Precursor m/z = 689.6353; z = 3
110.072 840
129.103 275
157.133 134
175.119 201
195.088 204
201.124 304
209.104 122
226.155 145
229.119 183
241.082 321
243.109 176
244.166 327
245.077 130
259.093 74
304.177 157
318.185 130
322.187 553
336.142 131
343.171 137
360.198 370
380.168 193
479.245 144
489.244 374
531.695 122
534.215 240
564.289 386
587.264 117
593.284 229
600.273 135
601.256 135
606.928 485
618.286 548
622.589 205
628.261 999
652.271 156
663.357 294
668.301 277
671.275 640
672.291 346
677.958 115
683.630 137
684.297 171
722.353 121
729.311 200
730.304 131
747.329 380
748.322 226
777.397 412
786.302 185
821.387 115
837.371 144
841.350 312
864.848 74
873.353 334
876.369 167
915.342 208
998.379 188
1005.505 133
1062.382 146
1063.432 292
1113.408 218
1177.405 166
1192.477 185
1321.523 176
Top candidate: LAHGGQVNLDM(+15.99)EDHRDED, 99%
PTMs: oxidation on M11 | Formula: C82H127N27O34S | Monoisotopic mass: 2065.8759 Da | Mass error: +3.9 ppm | Explained intensity: 49% | Species: Homo sapiens | Precursor neutral mass: 2065.884 Da | Residues whose order the peaks leave open: L1-A2, G4-Q6, R15-D18
Peak annotations:
110.072 imm(H)
157.133 a2
243.109 internal GGQ
245.077 y2-H2O
304.177 b3-H2O
322.187 b3
336.142 y5^2
380.168 internal HGGQ
531.695 y8^2
534.215 y4
564.289 b6
628.261 y16^3
663.357 b7
668.301 parent-CH4SO^3
671.275 y5
683.630 parent-H2O^3
777.397 b8
786.302 y6
841.350 y15-CH4SO^2
864.848 y15-NH3^2
873.353 y15^2
915.342 y7
998.379 y8-CH4SO
1005.505 b10
1062.382 y8
1113.408 y9-CH4SO
1177.405 y9

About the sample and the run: The sample was sourced from Homo sapiens. The technique used to fragment the peptides was HCD.